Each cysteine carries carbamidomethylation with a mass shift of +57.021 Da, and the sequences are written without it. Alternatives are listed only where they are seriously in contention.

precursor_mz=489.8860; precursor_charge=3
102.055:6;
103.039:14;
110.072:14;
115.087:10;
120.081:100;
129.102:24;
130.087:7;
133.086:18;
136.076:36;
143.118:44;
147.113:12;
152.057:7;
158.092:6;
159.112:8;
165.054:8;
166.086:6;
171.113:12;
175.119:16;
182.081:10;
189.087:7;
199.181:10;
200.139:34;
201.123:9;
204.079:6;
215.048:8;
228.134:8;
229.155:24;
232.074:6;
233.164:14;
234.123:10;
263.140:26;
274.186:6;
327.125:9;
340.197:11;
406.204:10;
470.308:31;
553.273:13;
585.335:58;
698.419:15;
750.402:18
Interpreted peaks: 102.055: immonium E, 120.081: immonium F, 136.076: immonium Y, 158.092: y1-NH3, 175.119: y1, 189.087: a2, 406.204: y4, 553.273: y5
Peptide call: SEAVVEYVFSGSR and a calcium ion in place of two protons (+37.947 Da), position not fixed by the fragments [toss-up]
Measured neutral mass: 1466.636 Da

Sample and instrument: The origin of the sample is Mus musculus. Sample conditions: strain: NOD; material: pancreatic islets. Digestion was done with trypsin. Recorded on timsTOF. Peaks come from MaxQuant's processed lists, in which most multiply charged fragments are given as 1+.